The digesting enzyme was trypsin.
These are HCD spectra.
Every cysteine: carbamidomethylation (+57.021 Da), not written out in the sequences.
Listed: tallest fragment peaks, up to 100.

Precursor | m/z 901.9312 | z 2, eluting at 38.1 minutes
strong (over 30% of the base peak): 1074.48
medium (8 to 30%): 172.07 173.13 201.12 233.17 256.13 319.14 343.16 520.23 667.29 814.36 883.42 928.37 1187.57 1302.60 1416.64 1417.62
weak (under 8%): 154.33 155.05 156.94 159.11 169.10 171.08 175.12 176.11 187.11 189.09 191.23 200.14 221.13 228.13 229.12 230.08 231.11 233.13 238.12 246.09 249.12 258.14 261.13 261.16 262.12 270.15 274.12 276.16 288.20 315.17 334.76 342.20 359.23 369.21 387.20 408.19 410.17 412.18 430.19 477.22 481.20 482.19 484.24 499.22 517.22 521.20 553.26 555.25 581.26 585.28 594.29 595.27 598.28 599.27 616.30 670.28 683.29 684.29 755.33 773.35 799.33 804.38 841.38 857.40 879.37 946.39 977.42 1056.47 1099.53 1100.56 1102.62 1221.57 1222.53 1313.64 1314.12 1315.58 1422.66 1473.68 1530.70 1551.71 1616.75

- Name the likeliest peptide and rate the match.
  VSSLNDLPYFFDEEK (99%)

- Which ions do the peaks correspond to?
  - 159.11: a2
- 169.10: b2-H2O
- 173.13: internal SL-CO
- 187.11: b2
- 200.14: internal LN-CO
- 201.12: internal SL
- 228.13: internal LN
- 229.12: internal DL
- 230.08: internal ND
- 233.13: internal PY-CO
- 256.13: b3-H2O
- 258.14: y2-H2O
- 261.13: internal PY
- 276.16: y2
- 315.17: internal SLN
- 343.16: internal LND
- 369.21: b4-H2O
- 408.19: internal PYF
- 410.17: internal FFD
- 430.19: internal SLND
- 484.24: b5-NH3
- 520.23: y4
- 585.28: y9-H2O(2+)
- 594.29: y9(2+)
- 598.28: b6-H2O
- 599.27: b6-NH3
- 616.30: b6
- 667.29: y5
- 799.33: internal PYFFDE
- 814.36: y6
- 977.42: y7
- 1056.47: y8-H2O
- 1074.48: y8
- 1187.57: y9
- 1302.60: y10
- 1416.64: y11
- 1616.75: y13

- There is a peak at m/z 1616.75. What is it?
  Ion y13 is the peak at m/z 1616.75: the last 13 residues (SLNDLPYFFDEEK), charge 1+.

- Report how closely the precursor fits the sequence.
  The calculated m/z is 901.9278, so the error is +3.8 ppm.

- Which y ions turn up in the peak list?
  y2, y4, y5, y6, y7, y8, y9, y10, y11 and y13.